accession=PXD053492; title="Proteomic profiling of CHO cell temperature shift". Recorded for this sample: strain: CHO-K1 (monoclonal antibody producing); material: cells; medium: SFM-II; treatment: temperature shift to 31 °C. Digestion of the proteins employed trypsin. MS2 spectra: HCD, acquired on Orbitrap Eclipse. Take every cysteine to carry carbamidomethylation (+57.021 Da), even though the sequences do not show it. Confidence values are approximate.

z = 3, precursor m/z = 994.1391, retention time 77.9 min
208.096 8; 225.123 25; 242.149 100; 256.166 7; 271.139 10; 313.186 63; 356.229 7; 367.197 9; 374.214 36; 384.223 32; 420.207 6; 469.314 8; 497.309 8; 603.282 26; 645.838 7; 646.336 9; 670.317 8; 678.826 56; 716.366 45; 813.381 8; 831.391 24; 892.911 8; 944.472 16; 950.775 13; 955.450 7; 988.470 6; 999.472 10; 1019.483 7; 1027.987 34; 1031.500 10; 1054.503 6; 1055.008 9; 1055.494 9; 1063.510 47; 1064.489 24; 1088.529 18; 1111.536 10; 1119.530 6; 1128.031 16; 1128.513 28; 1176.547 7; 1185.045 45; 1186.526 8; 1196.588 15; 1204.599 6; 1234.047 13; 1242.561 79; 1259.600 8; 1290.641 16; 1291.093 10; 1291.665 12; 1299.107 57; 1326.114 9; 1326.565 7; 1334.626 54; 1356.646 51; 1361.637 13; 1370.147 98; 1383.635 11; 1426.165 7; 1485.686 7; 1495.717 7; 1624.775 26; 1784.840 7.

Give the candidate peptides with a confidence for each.
1. LQAALDNEAGGRPAMEPGNGSLDLGGDAAGR - very strong, 99%

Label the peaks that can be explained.
225.123: b2-NH3
242.149: b2
256.166: int(AAL)
271.139: int(QAA)
313.186: b3
356.229: a4
367.197: b4-NH3
374.214: y4
384.223: b4
469.314: a5
497.309: b5
603.282: y7
670.317: y15-NH3++
678.826: y15++
716.366: y8
813.381: y9-H2O
831.391: y9
892.911: y19++
944.472: y10
988.470: prec-NH3+++
999.472: y21++
1019.483: y22-NH3++
1027.987: y22++
1031.500: y11
1054.503: y23-H2O++
1055.008: y23-H2O++ iso1
1063.510: y23++
1088.529: y12
1128.031: y24++
1176.547: y25-NH3++
1185.045: y25++
1196.588: b12
1234.047: y26-NH3++
1242.561: y26++
1259.600: y14
1299.107: y27++
1326.114: y28-NH3++
1334.626: y28++
1356.646: y15
1361.637: y29-NH3++
1370.147: y29++
1485.686: y16
1495.717: b15
1624.775: b16
1784.840: y19

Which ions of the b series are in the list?
b2, b3, b4, b5, b12, b15 and b16.

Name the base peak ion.
The peak at m/z 242.149 is the ion b2, which here means the first 2 residues (LQ), charge 1+.

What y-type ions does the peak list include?
y4, y7, y8, y9, y10, y11, y12, y14, y15, y16, y19, y21, y22, y23, y24, y25, y26, y27, y28 and y29.

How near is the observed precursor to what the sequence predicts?
Theory gives m/z 994.1441; the error is then -5.0 ppm.